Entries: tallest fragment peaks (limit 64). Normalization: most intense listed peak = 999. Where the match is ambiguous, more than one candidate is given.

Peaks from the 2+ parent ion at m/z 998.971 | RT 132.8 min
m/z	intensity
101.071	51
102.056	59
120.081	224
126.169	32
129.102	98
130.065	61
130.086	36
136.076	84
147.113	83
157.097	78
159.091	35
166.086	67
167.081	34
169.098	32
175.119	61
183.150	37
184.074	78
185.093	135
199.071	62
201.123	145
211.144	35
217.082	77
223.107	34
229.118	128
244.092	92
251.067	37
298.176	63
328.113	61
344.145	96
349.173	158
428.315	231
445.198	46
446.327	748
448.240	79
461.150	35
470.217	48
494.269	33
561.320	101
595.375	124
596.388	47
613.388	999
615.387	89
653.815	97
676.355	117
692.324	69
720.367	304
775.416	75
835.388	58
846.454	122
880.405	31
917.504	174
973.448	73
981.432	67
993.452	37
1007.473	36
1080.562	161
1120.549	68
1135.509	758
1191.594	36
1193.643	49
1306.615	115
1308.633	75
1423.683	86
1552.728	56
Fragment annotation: immonium E (102.056), y1-H2O (129.102), y1-NH3 (130.086), immonium Y (136.076), y1 (147.113), a2 (201.123), b2 (229.118), b3 (344.145), y3 (349.173), b4 (445.198), y4 (448.240), internal DTED (461.150), y5 (561.320), y6 (676.355), y7 (775.416), y8 (846.454), y9 (917.504), y10 (1080.562), y11 (1193.643), y13 (1423.683), y14 (1552.728)
Peptide: VEDTEDDLYAAVDLVSDK
Assignment confidence: 0.90
Modified residues: none
Molecular formula: C85H133N19O36
Calculated monoisotopic mass: 1995.9161 Da
Share of listed intensity explained: 26%
Cleavages seen: 14 of 17
Source protein: Sigma 54 modulation/S30EA ribosomal protein C-terminal domain-containing protein (D9Q98_004482, A0A9D4TQ21)
Protein positions: 120-137
Neutral mass: 1995.927 Da
Order taken from the database: V1-E2, S16-D17

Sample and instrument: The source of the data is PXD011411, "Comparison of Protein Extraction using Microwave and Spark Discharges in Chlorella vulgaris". The sample was sourced from Chlorella vulgaris. The sample: material: whole cells; treatment: spark discharge; extract: pellet; time: directly processed. The sample was digested using trypsin. Precursors were fragmented using HCD; instrument: Q Exactive.